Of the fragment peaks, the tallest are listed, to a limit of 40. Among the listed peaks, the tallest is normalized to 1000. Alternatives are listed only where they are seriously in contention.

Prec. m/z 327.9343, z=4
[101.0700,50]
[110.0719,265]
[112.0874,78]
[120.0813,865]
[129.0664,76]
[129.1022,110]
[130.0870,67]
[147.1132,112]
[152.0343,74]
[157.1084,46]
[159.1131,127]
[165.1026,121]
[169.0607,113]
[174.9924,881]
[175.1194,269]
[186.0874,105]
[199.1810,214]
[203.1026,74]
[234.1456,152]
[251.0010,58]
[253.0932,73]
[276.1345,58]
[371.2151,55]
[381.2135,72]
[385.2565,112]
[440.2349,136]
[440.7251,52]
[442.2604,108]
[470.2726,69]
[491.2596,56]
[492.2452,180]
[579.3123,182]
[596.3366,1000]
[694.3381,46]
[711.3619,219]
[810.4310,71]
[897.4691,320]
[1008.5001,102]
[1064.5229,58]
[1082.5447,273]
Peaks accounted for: [(175.1194, "y1"), (130.0870, "y3+++"), (596.3366, "y5"), (711.3619, "y6"), (810.4310, "y7"), (897.4691, "y8"), (1082.5447, "y10"), (157.1084, "y1-H2O"), (371.2151, "y3-NH3"), (579.3123, "y5-NH3"), (694.3381, "y6-NH3"), (440.2349, "y8-H2O++"), (440.7251, "y8-NH3++"), (1008.5001, "y9-NH3"), (1064.5229, "y10-H2O"), (199.1810, "a2"), (129.0664, "AG internal"), (186.0874, "GQ internal"), (253.0932, "DH internal"), (101.0700, "imm(Q)"), (110.0719, "imm(H)"), (112.0874, "imm(R-NH3)")]
Match: IIGQSVDHAGRR, probability 99%
Calculated mass: 1307.7058 Da | Precursor mass error: +1.7 ppm | Bonds covered: 7 of 11 | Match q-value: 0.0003 | Order taken from the database: G3-Q4, H8-A9, G10-R11

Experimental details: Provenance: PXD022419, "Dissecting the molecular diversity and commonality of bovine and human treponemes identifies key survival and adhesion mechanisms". Experimental condition: organism: Treponema pedis; material: cell pellet. The digest was prepared with trypsin. Acquisition was done on Q Exactive.